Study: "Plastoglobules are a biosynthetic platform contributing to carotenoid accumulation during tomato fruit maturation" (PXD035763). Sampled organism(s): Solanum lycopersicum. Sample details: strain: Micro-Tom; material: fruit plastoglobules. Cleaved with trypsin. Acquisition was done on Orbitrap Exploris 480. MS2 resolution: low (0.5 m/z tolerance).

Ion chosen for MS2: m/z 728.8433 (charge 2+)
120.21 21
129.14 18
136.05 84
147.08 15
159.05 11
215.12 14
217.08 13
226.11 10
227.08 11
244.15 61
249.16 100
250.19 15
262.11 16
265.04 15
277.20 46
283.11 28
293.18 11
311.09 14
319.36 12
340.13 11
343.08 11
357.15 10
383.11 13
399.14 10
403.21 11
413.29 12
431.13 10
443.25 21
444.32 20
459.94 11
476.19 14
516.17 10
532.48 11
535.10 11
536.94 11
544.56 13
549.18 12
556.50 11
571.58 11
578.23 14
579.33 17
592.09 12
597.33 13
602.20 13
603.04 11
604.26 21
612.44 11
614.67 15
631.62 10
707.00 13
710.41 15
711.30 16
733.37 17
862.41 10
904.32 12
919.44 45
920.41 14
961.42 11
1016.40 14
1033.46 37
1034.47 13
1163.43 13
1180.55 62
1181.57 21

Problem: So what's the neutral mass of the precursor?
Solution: A neutral mass of 1455.672 Da follows from (m/z − 1.00728) × 2.

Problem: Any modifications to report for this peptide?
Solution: Yes - carbamidomethylation on C8.

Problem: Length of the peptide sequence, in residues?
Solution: Number of residues: 12.

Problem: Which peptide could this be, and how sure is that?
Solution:
  LYFNGEEC(cam)SLPK 99%

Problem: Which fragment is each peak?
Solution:
ion	m/z
imm F	120.21
y1-H2O	129.14
imm Y	136.05
y1	147.08
y2-H2O	226.11
y2	244.15
a2	249.16
b2	277.20
y3	357.15
y4	444.32
b5-NH3	578.23
y5	604.26
y6	733.37
y7	862.41
y8	919.44
y8 13C	920.41
y9-NH3	1016.40
y9	1033.46
y9 13C	1034.47
y10	1180.55
y10 13C	1181.57

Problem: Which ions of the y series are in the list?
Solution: y1, y2, y3, y4, y5, y6, y7, y8, y9 and y10.

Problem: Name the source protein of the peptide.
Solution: COBRA C-terminal domain-containing protein (LOC101267739, A0A3Q7EES8), residues 606 to 617.